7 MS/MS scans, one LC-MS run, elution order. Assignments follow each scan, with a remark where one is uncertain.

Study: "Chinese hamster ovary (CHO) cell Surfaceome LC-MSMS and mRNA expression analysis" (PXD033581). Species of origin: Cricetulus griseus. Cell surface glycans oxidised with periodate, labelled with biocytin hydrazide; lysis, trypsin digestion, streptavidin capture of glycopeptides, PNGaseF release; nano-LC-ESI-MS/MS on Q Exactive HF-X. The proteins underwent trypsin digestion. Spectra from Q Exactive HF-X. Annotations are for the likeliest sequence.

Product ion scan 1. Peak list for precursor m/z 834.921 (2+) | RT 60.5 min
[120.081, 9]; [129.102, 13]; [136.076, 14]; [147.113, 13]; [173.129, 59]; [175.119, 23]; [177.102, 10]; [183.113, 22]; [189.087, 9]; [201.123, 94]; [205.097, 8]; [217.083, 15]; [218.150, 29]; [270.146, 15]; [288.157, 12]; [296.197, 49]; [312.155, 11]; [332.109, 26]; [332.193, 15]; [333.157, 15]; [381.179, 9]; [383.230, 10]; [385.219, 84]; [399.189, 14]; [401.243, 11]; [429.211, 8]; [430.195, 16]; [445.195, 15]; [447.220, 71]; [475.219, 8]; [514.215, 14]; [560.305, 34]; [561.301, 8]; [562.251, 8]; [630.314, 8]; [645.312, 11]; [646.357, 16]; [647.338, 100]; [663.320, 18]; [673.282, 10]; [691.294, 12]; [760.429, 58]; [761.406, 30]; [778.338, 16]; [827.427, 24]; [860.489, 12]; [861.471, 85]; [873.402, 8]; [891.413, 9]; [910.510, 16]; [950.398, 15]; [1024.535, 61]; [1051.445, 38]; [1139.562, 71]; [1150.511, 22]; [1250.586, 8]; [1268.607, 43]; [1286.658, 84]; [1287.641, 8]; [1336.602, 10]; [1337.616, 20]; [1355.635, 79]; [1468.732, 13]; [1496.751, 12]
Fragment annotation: y1 +K = 147.113, y2 +A = 218.150, y3 +N = 332.193, y4 +N[Deamidated] = 447.220, y5 +I = 560.305, y6 +S = 647.338, y7 +L = 760.429, y8 +T = 861.471, y9 +Y = 1024.535, y10 +N[Deamidated] = 1139.562, y11 +E = 1268.607, y12 +S = 1355.635, y13 +L = 1468.732, b2 +LS = 201.123, b4 +LS = 401.243, b6 +EN[Deamidated] = 645.312, y1-H2O = 129.102, y4-H2O = 429.211, y4-NH3 = 430.195, y6-NH3 = 630.314, y11-H2O = 1250.586, y12-H2O = 1337.616, b2-H2O = 183.113, b3-H2O = 296.197, b4-H2O = 383.230, b8-H2O = 891.413, a2 = 173.129, internal SE-CO = 189.087, internal SE = 217.083, internal SLS-H2O = 270.146, internal SLS = 288.157, internal SEN[Deamidated] = 332.109, internal LSEN[Deamidated] = 445.195, immonium Y = 136.076
Peptide matches:
  LSLSEN[Deamidated]YTLSIN[Deamidated]NAK (prob. 95%)
  LSLSEN[Deamidated]YTLSINN[Deamidated]AK (prob. 5%)
Too few site-determining ions to place the modification firmly.
Molecular formula: C72H117N17O28; Explained intensity: 66%; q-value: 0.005

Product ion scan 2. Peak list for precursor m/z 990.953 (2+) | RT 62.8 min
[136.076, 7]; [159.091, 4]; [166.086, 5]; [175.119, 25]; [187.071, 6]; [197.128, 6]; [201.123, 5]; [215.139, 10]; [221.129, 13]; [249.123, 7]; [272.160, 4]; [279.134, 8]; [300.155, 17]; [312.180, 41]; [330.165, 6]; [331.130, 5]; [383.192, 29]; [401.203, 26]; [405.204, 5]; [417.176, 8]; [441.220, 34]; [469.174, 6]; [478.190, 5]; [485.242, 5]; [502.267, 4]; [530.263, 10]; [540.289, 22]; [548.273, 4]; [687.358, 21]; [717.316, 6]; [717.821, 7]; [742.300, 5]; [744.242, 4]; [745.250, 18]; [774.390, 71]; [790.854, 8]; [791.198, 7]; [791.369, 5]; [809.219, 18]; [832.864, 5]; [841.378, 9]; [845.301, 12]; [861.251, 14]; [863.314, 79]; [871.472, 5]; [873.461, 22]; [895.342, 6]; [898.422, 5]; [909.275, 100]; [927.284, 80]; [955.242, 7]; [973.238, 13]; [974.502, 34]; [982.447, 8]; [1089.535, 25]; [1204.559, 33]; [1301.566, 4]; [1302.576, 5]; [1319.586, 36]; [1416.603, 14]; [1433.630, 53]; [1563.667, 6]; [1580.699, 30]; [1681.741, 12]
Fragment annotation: y1 +R = 175.119, y2 +H = 312.180, y3 +E = 441.220, y4 +V = 540.289, y5 +F = 687.358, y6 +S = 774.390, y7 +V = 873.461, y8 +T = 974.502, y9 +D = 1089.535, y10 +N[Deamidated] = 1204.559, y11 +D = 1319.586, y12 +N = 1433.630, y12^2 = 717.316, y13 +F = 1580.699, y13^2 = 790.854, y14 +T = 1681.741, y14^2 = 841.378, b2 +AN[Deamidated] = 187.071, b3 +I = 300.155, b4 +T = 401.203, b5 +F = 548.273, y11-H2O = 1301.566, y12-NH3 = 1416.603, y13-NH3 = 1563.667, y14-NH3^2 = 832.864, b4-H2O = 383.192, b5-H2O = 530.263, a3 = 272.160, internal IT-H2O = 197.128, internal TV = 201.123, internal IT = 215.139, internal TF-CO = 221.129, internal TF = 249.123, internal N[Deamidated]IT = 330.165, internal TFND = 478.190, y12^2+i = 717.821, y11-H2O+i = 1302.576
Peptide matches:
  AN[Deamidated]ITFNDN[Deamidated]DTVSFVEHR (prob. 95%)
Molecular formula: C85H125N23O32; Explained intensity: 60%; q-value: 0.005; Organism: Cricetulus griseus

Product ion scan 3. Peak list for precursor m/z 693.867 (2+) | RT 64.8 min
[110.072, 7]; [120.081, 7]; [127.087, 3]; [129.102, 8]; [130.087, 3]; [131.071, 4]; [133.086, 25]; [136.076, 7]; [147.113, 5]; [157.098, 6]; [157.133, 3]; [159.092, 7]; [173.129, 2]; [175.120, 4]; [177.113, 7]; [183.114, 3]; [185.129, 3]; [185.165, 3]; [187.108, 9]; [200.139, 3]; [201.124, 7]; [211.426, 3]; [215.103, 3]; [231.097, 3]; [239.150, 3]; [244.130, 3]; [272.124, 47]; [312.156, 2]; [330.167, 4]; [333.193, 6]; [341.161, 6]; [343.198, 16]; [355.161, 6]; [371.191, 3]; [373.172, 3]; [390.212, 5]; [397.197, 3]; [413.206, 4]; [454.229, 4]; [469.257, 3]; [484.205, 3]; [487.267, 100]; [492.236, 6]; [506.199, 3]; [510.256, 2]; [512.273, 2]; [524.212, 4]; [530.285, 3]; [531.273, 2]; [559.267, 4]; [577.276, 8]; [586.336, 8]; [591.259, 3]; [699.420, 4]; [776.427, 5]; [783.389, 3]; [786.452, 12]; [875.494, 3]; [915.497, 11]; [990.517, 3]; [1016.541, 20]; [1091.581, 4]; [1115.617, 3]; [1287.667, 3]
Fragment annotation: y1 +K = 147.113, y2 +W = 333.193, y3 +G = 390.212, y4 +P = 487.267, y5 +V = 586.336, y6 +L = 699.420, y7 +S = 786.452, y8 +E = 915.497, y9 +T = 1016.541, y10 +V = 1115.617, y12 +GN[Deamidated] = 1287.667, b2 +VG = 157.098, b3 +N[Deamidated] = 272.124, b4 +V = 371.191, y1-NH3 = 130.087, y4-H2O = 469.257, b5-H2O = 454.229, b8-H2O = 783.389, a2 = 129.102, a3 = 244.130, a4 = 343.198, internal VT-CO = 173.129, internal VT-H2O = 183.114, internal N[Deamidated]V-CO = 187.108, internal VT = 201.124, internal N[Deamidated]V = 215.103, internal TE = 231.097, internal VTE-H2O = 312.156, internal VTE = 330.167, internal PGW = 341.161, internal GN[Deamidated]VT = 373.172, immonium W = 159.092
Peptide matches:
  VGN[Deamidated]VTESLVPGWK (prob. 99%)
Molecular formula: C63H99N15O20; Explained intensity: 69%; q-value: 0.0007

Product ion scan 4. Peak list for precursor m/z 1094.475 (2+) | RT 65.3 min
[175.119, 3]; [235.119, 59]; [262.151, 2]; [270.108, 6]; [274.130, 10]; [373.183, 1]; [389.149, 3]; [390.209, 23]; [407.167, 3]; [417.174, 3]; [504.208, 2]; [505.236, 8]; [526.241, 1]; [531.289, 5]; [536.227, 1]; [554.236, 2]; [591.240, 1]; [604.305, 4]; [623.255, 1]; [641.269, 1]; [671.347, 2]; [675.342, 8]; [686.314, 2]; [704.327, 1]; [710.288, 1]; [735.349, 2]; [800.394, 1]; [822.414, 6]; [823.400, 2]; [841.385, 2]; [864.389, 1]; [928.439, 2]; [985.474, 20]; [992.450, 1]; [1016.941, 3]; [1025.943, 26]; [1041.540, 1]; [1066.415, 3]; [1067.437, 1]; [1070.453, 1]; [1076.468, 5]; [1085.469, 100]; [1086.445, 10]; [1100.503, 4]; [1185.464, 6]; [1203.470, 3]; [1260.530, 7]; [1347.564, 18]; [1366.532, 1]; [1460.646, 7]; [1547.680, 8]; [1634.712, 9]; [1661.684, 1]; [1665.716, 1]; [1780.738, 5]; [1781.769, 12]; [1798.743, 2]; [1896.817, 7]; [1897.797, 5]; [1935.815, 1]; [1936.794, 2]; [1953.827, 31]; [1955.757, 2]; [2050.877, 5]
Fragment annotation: y1 +R = 175.119, y2 +S = 262.151, y3 +Q = 390.209, y10 = 1260.530, y11 +S = 1347.564, y12 +L = 1460.646, y13 +S = 1547.680, y14 +S = 1634.712, y15 +F = 1781.769, y16 +N[+0.9840] = 1896.817, y17 +G = 1953.827, y18 +P = 2050.877, y18^2 = 1025.943, b2 +HP = 235.119, b4 +GN[+0.9840] = 407.167, b5 +F = 554.236, b6 +S = 641.269, b8 +SL = 841.385, b16 = 1798.743, y3-NH3 = 373.183, y17-H2O = 1935.815, y17-NH3 = 1936.794, y18-H2O^2 = 1016.941, b3-H2O = 274.130, b5-H2O = 536.227, b6-H2O = 623.255, b7-H2O = 710.288, b16-H2O = 1780.738, a5 = 526.241, precursor-H2O^2 = 1085.469, internal PGN[+0.9840] = 270.108, internal PGN[+0.9840]F = 417.174, internal PGN[+0.9840]FS = 504.208, internal PGN[+0.9840]FSS = 591.240
Peptide matches:
  HPGN[+0.9840]FSSLSC[+58.0055]DYFAVNQSR (prob. 85%)

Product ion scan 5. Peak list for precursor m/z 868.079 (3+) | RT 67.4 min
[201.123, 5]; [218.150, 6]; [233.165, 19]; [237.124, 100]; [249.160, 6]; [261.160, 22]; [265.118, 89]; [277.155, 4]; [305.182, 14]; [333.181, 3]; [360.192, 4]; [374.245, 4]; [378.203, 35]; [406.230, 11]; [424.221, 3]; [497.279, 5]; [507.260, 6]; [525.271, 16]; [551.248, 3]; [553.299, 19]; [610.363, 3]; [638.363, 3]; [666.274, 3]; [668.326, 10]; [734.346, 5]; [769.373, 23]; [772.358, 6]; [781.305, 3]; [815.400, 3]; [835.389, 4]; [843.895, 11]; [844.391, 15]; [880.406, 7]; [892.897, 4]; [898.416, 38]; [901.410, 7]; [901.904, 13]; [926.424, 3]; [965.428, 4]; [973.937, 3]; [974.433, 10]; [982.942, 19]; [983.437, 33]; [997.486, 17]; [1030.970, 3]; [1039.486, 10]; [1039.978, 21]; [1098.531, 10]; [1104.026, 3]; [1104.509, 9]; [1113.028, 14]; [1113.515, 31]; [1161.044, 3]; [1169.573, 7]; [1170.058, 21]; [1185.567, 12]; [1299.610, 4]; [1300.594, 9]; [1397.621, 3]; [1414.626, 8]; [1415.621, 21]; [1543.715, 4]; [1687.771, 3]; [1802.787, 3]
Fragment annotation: y2 +AK = 218.150, y3 +S = 305.182, y4 +T = 406.230, y5 +F = 553.299, y5^2 = 277.155, y6 +N[Deamidated] = 668.326, y7 +T = 769.373, y8 +E = 898.416, y9 +V = 997.486, y10 +T = 1098.531, y11 +S = 1185.567, y12 +N[Deamidated] = 1300.594, y13 +N = 1414.626, y16^2 +GSK = 843.895, y17^2 +D = 901.410, y18^2 +Y = 982.942, y19^2 +I = 1039.486, b2 +TY = 265.118, b3 +I = 378.203, b4 +F = 525.271, y2-NH3 = 201.123, y8-H2O = 880.406, y13-NH3 = 1397.621, y16-NH3^2 = 835.389, y17-NH3^2 = 892.897, y18-H2O^2 = 973.937, y18-NH3^2 = 974.433, y19-NH3^2 = 1030.970, y20-NH3^2 = 1104.509, y21-NH3^2 = 1161.044, b3-H2O = 360.192, b4-H2O = 507.260, b15-NH3^2 = 844.391, a2 = 237.124, a4 = 497.279, internal IF-CO = 233.165, internal IF = 261.160, internal IFI = 374.245, internal YIF = 424.221, y17^2+i = 901.904, y18^2+i = 983.437
Peptide matches:
  TYIFIYDGSKNN[Deamidated]STVETN[Deamidated]FTSAK (prob. 65%)
  TYIFIYDGSKN[Deamidated]NSTVETN[Deamidated]FTSAK (prob. 35%)
Too few site-determining ions to place the modification firmly.

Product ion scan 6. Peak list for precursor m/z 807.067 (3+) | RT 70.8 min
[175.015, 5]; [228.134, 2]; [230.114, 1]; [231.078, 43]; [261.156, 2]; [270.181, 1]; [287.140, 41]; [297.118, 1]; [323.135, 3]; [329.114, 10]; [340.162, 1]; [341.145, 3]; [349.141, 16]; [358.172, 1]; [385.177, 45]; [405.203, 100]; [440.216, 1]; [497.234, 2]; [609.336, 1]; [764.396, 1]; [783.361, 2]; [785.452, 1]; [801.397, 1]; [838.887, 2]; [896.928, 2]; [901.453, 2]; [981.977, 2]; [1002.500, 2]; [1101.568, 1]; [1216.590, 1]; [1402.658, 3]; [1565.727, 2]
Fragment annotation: y2 +NK = 261.156, y6 = 764.396, y7 +H = 901.453, y8 +T = 1002.500, y9 +V = 1101.568, y10 +N[Deamidated] = 1216.590, y12 +GE = 1402.658, y13 +Y = 1565.727, y13^2 = 783.361, y15^2 +VQ = 896.928, y17^2 +GI = 981.977, b2 +QT = 230.114, b3 +Q = 358.172, y14-NH3^2 = 838.887, b3-H2O = 340.162, b3-NH3 = 341.145, b4-NH3 = 440.216, b5-NH3 = 497.234, b6-H2O = 609.336, precursor-NH3^3 = 801.397
Peptide matches:
  QTQVGIVQYGEN[Deamidated]VTHEFNLNK (prob. 90%)
Molecular formula: C106H163N29O36; Explained intensity: 12%; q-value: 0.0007

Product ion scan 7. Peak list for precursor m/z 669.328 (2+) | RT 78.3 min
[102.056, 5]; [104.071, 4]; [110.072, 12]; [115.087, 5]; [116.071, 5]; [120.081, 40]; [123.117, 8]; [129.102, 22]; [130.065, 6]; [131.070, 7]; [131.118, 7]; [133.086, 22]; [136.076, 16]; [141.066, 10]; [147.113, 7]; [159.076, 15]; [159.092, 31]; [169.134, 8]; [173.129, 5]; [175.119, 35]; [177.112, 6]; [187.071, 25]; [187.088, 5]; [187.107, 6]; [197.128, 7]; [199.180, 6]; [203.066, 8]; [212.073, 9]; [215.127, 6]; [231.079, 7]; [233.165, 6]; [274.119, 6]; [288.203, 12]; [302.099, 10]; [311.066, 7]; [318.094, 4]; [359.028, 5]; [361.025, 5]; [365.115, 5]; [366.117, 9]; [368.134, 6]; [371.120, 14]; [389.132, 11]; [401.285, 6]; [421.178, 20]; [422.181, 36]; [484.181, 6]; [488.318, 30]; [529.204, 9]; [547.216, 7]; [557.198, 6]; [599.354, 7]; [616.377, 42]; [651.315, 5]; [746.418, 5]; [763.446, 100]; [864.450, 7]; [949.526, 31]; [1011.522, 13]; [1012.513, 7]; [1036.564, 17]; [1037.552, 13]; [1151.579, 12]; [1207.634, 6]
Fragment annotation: y1 +R = 175.119, y2 +L = 288.203, y3 +I = 401.285, y4 +S = 488.318, y5 +Q = 616.377, y6 +F = 763.446, y7 +W = 949.526, y8 +S = 1036.564, y9 +N[Deamidated] = 1151.579, b2 +AN[Deamidated] = 187.071, b3 +N[Deamidated] = 302.099, b4 +S = 389.132, y5-NH3 = 599.354, y6-NH3 = 746.418, b4-H2O = 371.120, b5-H2O = 557.198, a2 = 159.076, internal N[Deamidated]S = 203.066, internal SW = 274.119, internal N[Deamidated]N[Deamidated]S = 318.094, immonium F = 120.081, immonium W = 159.092
Peptide matches:
  AN[Deamidated]N[Deamidated]SWFQSILR (prob. 98%)
Molecular formula: C60H88N16O19; Explained intensity: 56%; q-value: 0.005